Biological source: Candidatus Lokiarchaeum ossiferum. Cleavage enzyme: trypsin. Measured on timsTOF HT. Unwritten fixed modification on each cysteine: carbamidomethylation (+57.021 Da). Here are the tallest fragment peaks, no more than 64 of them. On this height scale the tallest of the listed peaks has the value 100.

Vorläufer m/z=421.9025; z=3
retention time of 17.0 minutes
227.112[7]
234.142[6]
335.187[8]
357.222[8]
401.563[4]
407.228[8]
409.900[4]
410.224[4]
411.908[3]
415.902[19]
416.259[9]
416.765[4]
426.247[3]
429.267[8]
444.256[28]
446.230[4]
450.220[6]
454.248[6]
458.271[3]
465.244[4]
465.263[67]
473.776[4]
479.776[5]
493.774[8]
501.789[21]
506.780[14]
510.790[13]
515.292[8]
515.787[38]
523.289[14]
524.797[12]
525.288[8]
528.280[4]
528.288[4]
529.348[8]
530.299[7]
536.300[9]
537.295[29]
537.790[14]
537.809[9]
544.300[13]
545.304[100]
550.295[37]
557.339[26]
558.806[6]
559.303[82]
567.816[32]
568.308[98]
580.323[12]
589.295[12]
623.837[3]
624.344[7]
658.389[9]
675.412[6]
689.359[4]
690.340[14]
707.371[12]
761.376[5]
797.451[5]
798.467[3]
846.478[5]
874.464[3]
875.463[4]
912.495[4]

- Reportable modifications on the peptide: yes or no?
  No, none.

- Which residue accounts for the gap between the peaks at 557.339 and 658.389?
  A residue mass of 101.048, that of threonine (T), matches the observed gap of 101.050.

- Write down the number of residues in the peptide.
  The peptide is 11 residues long.

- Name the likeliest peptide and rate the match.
  SRISITRDTSK
Confidence: very high

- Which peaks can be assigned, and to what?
  b(2)-NH3 227.112, y(2) 234.142, y(3) 335.187, b(3) 357.222, prec-H2O³⁺ 415.902, b(4)-H2O 426.247, b(4) 444.256, y(4) 450.220, y(8)²⁺ 454.248, int(SITR) 458.271, b(8)²⁺ 465.263, y(9)-H2O²⁺ 501.789, b(9)-H2O²⁺ 506.780, y(9)²⁺ 510.790, b(9)²⁺ 515.787, a(5) 529.348, b(10)-H2O²⁺ 550.295, b(5) 557.339, b(10)²⁺ 559.303, y(10)-NH3²⁺ 580.323, y(5)-NH3 589.295, b(6) 658.389, y(6)-H2O 689.359, y(6)-NH3 690.340, y(6) 707.371, b(7)-NH3 797.451, b(8)-NH3 912.495

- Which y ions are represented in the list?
  y2, y3, y4, y6, y8 and y9.

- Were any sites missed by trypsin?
  2, located after R2 and R7.

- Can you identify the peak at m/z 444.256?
  The annotation at m/z 444.256 is b(4), which stands for the first 4 residues (SRIS), charge 1+.